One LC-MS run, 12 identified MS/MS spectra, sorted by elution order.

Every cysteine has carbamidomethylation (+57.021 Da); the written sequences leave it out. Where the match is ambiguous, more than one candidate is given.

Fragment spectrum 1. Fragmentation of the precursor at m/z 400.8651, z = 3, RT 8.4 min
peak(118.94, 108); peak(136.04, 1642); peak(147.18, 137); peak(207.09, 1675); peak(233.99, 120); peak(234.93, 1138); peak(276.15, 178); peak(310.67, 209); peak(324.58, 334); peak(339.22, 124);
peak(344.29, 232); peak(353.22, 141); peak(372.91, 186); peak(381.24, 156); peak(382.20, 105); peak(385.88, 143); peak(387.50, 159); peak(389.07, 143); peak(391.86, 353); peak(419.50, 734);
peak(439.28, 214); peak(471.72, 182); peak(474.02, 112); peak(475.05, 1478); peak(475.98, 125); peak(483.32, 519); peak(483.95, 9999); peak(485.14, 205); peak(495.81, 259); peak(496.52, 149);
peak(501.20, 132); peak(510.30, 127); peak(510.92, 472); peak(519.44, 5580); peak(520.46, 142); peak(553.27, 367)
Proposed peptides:
1) YAERQGGYTR (prob. 99%)
Peak annotations: 136.04: immonium Y, 207.09: a_2, 234.93: b_2, 324.58: b_5++, 344.29: b_6-H2O++, 419.50: y_7++, 439.28: y_3, 475.05: y_8-H2O++ or y_8-NH3++, 483.95: y_8++, 519.44: y_9++, 553.27: y_5

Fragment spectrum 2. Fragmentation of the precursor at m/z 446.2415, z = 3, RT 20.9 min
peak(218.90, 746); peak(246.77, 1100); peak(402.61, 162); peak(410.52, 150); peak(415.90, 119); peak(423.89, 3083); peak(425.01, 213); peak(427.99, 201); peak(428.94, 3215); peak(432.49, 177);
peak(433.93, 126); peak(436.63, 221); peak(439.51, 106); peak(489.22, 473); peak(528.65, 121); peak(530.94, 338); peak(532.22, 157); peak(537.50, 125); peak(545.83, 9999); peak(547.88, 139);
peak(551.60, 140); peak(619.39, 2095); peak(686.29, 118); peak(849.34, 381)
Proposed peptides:
1) VFLKYGPNNER (prob. 99%)
Peak annotations: 246.77: b_2, 489.22: y_8++, 545.83: y_9++, 619.39: y_10++, 686.29: y_6, 849.34: y_7

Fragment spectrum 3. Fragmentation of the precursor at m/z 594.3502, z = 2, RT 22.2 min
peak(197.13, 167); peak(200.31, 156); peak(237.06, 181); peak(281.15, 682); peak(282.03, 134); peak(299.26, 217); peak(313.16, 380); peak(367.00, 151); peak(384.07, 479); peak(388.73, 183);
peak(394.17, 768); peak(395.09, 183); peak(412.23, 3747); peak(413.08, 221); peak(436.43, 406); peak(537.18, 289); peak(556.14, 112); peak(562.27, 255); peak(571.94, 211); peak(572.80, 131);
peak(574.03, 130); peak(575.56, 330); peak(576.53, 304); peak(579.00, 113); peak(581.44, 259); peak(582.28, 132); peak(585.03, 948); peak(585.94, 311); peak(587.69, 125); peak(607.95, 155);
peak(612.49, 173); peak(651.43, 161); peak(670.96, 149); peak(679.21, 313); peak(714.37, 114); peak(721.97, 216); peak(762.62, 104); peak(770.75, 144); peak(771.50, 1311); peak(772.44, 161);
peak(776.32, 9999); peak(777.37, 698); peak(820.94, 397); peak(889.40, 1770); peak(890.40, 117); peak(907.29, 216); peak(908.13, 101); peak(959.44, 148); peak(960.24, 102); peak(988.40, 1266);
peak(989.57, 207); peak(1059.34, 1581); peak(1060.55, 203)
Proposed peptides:
1) KAVIPAAGFGTR (prob. 99%)
Peak annotations: 281.15: b_3-H2O, 299.26: b_3, 384.07: a_4, 394.17: b_4-H2O, 412.23: b_4, 413.08: b_4 13C, 537.18: y_5, 562.27: b_6-H2O, 585.03: precursor-H2O++, 679.21: y_7, 776.32: y_8, 777.37: y_8 13C, 889.40: y_9, 890.40: y_9 13C, 988.40: y_10, 989.57: y_10 13C, 1059.34: y_11

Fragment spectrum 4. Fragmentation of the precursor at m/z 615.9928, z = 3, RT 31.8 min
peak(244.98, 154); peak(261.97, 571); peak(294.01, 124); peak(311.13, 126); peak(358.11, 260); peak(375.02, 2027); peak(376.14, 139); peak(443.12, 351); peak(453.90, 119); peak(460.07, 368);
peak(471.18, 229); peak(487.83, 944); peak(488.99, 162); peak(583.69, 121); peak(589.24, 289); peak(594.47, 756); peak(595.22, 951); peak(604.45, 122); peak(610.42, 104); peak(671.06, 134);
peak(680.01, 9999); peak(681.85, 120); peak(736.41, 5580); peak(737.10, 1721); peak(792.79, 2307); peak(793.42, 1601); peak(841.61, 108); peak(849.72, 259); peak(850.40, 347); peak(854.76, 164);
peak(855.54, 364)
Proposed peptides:
1) M(ox)NLIPTVIEQSSRGER (prob. 90%)
Peak annotations: 261.97: b_2, 358.11: b_3-NH3, 375.02: b_3, 376.14: b_3 13C, 460.07: a_4, 471.18: b_4-NH3, 680.01: y_12++, 736.41: y_13++, 792.79: y_14++, 850.40: y_15++

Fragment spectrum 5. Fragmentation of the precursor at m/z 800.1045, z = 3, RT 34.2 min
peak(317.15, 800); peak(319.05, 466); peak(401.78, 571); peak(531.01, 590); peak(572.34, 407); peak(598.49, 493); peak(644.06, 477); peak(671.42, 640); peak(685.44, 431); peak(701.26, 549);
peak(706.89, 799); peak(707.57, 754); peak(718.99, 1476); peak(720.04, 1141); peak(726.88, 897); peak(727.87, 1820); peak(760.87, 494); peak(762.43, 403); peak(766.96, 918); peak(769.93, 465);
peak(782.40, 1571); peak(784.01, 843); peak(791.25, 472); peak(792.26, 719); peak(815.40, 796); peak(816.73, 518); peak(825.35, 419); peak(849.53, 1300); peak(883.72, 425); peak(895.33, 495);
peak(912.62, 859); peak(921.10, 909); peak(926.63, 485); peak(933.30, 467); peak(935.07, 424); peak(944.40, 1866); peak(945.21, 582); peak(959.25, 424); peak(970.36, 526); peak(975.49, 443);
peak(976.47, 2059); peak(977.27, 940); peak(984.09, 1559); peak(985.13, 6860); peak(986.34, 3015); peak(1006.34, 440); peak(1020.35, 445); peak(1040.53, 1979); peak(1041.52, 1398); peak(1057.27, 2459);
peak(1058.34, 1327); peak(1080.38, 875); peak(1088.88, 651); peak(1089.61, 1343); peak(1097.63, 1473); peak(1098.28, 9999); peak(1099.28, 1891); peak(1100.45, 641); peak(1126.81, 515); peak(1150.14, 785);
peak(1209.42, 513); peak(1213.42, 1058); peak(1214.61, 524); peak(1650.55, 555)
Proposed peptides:
1) VGCIPTRSDLNKLENGIVIDGK (prob. 99%)
Peak annotations: 319.05: y_3, 671.42: b_12++, 701.26: y_7, 706.89: y_13++, 718.99: b_13-H2O++, 727.87: b_13++, 766.96: y_21+++, 792.26: b_14++, 815.40: y_8, 849.53: b_15++, 944.40: y_9, 945.21: y_9 13C, 976.47: y_18-NH3++ or y_18-H2O++, 984.09: b_18++, 985.13: y_18++, 1040.53: b_19++, 1057.27: y_10, 1058.34: y_10 13C, 1088.88: b_20-H2O++, 1098.28: b_20++, 1150.14: y_21++, 1213.42: b_11, 1214.61: b_11 13C

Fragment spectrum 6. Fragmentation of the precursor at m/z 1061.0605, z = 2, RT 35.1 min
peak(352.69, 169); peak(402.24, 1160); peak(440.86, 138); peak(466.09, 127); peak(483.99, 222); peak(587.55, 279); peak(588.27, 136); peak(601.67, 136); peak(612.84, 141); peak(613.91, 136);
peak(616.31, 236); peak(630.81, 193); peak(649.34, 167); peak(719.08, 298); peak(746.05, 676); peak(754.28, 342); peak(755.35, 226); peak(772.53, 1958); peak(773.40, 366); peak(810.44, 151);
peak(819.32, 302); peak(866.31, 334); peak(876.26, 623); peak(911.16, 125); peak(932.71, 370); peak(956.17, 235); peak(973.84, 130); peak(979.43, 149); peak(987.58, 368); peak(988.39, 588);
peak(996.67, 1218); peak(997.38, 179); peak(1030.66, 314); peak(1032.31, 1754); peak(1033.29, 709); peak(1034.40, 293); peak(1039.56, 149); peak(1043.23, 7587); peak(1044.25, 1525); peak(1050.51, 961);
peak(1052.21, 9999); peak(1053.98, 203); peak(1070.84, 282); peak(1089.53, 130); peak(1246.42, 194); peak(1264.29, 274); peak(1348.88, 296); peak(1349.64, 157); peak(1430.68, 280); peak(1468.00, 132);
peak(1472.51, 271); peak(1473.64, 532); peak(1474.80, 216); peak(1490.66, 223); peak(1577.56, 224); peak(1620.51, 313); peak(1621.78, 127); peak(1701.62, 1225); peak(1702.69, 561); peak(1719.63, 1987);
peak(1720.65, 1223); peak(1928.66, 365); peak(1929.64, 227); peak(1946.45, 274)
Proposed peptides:
1) EQLIFPEVDYDRVDKVR (prob. 99%)
Peak annotations: 402.24: y_3, 483.99: b_4, 616.31: y_5, 746.05: y_12++, 754.28: y_6-H2O, 772.53: y_6, 773.40: y_6 13C, 819.32: y_13++, 876.26: y_14++, 932.71: y_15++, 987.58: y_16-H2O++, 996.67: y_16++, 1050.51: y_8, 1052.21: precursor-H2O++, 1473.64: y_12-NH3, 1474.80: y_12-NH3 13C, 1490.66: y_12, 1701.62: b_14-H2O, 1719.63: b_14, 1720.65: b_14 13C

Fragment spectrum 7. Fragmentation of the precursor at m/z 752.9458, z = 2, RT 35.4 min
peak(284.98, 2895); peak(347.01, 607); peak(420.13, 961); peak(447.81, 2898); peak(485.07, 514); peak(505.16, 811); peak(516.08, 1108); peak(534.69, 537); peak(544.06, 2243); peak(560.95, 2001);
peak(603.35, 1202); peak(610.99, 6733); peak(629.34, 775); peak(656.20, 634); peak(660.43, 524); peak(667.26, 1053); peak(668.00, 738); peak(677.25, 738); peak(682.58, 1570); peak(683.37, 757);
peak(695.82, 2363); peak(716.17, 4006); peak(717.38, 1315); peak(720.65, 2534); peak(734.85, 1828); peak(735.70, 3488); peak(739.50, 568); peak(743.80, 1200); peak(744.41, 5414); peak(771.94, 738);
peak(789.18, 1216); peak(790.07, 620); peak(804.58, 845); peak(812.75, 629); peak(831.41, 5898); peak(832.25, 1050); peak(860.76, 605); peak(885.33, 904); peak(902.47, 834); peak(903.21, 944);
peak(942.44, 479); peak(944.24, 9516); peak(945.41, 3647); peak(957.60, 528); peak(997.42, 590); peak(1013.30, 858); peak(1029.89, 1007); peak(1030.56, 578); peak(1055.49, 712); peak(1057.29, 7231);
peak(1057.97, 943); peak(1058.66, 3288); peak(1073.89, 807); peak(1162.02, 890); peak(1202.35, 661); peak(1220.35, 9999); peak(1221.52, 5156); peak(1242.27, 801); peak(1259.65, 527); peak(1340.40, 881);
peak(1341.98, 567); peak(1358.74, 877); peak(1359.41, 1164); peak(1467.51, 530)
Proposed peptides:
1) NGIYIIDLQKTVK (prob. 99%)
Peak annotations: 284.98: b_3, 347.01: y_3, 420.13: a_4, 447.81: b_4, 544.06: b_5-NH3, 560.95: b_5, 610.99: y_10++, 656.20: b_6-H2O, 667.26: y_11++, 695.82: y_12++, 716.17: y_6, 743.80: precursor-H2O++, 771.94: b_7-NH3, 789.18: b_7, 790.07: b_7 13C, 831.41: y_7, 832.25: y_7 13C, 885.33: b_8-NH3, 944.24: y_8, 945.41: y_8 13C, 1013.30: b_9-NH3, 1057.29: y_9, 1202.35: y_10-H2O, 1220.35: y_10, 1221.52: y_10 13C, 1242.27: b_11-NH3, 1259.65: b_11, 1340.40: b_12-H2O

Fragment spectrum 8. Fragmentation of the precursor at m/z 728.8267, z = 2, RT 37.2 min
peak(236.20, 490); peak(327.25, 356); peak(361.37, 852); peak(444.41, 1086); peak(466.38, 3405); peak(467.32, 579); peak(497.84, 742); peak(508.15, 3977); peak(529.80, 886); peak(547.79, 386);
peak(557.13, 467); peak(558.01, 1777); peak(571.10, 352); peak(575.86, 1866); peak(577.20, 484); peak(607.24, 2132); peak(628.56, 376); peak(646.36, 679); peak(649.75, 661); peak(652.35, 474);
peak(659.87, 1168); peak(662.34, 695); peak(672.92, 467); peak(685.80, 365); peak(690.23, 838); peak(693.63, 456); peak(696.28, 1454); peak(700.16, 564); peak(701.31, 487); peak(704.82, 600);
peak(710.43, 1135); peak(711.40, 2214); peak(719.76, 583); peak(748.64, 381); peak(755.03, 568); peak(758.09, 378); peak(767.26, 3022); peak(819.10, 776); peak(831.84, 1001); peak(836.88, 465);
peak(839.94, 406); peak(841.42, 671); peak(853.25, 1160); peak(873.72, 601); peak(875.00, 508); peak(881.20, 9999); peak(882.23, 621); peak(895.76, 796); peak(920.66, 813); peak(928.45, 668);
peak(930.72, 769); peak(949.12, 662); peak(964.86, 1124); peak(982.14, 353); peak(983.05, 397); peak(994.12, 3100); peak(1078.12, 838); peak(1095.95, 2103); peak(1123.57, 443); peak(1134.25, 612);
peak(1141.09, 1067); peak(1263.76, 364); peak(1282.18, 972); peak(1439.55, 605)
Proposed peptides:
1) EADFINCVM(ox)WR (prob. 99%)
Peak annotations: 497.84: y_7++, 508.15: y_3, 558.01: b_5-H2O, 571.10: y_8++, 575.86: b_5, 607.24: y_4, 690.23: b_6, 719.76: precursor-H2O++, 767.26: y_5, 881.20: y_6, 882.23: y_6 13C, 949.12: b_8, 994.12: y_7, 1078.12: b_9-H2O, 1141.09: y_8, 1282.18: b_10

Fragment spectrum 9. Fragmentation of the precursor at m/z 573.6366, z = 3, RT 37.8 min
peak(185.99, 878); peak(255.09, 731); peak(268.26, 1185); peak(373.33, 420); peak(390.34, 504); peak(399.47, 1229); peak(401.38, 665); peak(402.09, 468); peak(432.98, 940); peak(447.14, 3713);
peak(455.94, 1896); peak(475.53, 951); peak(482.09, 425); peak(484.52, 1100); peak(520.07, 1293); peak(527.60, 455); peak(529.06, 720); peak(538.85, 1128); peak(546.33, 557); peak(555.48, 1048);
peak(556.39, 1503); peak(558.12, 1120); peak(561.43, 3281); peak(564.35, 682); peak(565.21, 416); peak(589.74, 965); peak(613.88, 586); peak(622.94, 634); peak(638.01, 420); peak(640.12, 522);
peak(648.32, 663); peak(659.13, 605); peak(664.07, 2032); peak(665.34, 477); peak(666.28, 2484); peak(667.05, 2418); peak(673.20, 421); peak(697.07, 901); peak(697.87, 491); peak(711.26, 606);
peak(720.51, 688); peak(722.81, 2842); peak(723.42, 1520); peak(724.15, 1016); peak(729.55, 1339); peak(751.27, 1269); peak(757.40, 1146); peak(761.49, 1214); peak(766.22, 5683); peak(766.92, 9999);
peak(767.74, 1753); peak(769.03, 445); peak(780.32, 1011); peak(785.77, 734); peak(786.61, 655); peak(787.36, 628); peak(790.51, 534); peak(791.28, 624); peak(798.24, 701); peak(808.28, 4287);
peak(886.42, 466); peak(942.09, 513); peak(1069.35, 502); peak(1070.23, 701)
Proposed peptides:
1) HANIGFGTIGFETLNK (prob. 99%)
Peak annotations: 447.14: b_9-H2O++, 558.12: b_11++, 622.94: b_12++, 751.27: y_6, 780.32: b_8-H2O, 798.24: b_8, 808.28: y_7

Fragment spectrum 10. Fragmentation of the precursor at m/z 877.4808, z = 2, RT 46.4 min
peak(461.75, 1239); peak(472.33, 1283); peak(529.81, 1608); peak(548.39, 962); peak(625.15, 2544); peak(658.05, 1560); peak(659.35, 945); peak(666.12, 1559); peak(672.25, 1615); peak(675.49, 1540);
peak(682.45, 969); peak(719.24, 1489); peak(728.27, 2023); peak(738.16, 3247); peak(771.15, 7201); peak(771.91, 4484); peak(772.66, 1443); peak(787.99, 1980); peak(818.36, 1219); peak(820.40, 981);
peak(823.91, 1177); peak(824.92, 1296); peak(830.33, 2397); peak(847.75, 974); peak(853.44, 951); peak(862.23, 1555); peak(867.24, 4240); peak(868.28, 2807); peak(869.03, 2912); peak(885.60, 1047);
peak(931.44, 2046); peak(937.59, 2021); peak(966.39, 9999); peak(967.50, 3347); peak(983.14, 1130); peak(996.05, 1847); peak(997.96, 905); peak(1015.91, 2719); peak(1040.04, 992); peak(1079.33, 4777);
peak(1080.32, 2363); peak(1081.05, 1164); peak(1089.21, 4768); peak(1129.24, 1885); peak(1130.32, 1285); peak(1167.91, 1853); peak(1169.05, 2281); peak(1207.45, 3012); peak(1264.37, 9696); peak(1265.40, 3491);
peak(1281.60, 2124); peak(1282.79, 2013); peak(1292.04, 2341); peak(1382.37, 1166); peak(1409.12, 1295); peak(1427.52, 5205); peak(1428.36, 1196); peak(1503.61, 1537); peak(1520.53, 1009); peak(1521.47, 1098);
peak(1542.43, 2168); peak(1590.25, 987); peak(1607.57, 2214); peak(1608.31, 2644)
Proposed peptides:
1) VLNYGQIVELYDLSK (prob. 99%)
Peak annotations: 625.15: y_5, 658.05: b_6-NH3, 738.16: y_6, 771.15: y_13++ or b_7-NH3, 867.24: y_7, 966.39: y_8, 967.50: y_8 13C, 1079.33: y_9, 1080.32: y_9 13C, 1129.24: b_10, 1130.32: b_10 13C, 1207.45: y_10, 1264.37: y_11, 1265.40: y_11 13C, 1427.52: y_12, 1428.36: y_12 13C, 1503.61: b_13-NH3, 1520.53: b_13, 1521.47: b_13 13C, 1607.57: b_14

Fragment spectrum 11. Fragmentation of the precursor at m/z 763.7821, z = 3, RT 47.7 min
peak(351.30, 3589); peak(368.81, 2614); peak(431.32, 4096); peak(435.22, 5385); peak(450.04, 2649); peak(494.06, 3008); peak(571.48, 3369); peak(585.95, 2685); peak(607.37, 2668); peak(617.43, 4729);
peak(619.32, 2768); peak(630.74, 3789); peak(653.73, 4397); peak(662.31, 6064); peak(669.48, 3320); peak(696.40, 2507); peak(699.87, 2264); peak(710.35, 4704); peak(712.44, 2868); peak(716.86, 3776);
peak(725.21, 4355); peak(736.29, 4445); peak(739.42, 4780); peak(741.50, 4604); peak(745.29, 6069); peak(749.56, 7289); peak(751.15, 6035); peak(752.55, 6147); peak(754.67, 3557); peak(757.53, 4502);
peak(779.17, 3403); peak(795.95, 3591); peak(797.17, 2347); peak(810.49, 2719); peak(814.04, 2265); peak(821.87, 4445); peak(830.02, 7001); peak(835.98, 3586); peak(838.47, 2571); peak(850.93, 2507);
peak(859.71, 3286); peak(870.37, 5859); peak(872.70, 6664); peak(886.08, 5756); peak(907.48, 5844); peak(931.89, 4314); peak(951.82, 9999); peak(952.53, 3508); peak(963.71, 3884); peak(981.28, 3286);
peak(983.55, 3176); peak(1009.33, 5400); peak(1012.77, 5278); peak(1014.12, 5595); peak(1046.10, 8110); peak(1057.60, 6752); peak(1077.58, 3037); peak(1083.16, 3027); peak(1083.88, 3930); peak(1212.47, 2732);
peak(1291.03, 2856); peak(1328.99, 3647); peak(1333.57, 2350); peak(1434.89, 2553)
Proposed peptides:
1) VVVAKPGAVMPSGLIIWPGELR (prob. 90%)
Peak annotations: 571.48: y_5, 669.48: y_12++, 710.35: b_15++, 757.53: y_6, 870.37: y_7, 952.53: b_10, 983.55: y_8, 1046.10: y_20++

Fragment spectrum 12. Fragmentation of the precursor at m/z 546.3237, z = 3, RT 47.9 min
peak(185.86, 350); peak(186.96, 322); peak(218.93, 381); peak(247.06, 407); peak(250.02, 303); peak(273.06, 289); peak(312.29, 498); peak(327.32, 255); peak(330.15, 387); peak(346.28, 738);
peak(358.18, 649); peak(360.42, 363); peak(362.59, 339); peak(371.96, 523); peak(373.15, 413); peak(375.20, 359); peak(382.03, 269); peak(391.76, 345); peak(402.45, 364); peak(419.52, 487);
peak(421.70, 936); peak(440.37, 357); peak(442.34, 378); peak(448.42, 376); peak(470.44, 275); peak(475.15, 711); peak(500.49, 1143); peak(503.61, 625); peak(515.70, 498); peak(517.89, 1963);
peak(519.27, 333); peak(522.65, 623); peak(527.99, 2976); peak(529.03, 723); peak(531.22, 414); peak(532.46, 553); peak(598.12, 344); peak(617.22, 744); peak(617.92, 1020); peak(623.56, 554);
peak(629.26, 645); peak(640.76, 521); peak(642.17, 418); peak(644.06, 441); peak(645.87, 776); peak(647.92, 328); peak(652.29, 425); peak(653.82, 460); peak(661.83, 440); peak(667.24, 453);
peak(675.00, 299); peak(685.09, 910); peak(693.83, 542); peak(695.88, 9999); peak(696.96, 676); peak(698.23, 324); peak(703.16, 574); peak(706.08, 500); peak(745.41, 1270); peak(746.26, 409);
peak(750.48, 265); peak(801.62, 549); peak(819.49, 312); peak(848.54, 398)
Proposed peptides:
1) FVGVVFQDFKLLPK (prob. 99%)
Peak annotations: 247.06: b_2, 421.70: y_7-H2O++, 470.44: y_4, 617.92: y_10++, 695.88: y_12++, 745.41: y_6 or y_13++

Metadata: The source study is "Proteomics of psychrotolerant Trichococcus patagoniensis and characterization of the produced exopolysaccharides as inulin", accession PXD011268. Species: Trichococcus patagoniensis. Experimental condition: strain: DSM 18806T; material: cells; treatment: growth at 0 °C; extract: French press lysate, in-gel tryptic digest; fraction: gel slice d. Protease: trypsin. These are CID spectra acquired on LTQ Orbitrap. Expect fragment mass errors of up to 0.5 m/z.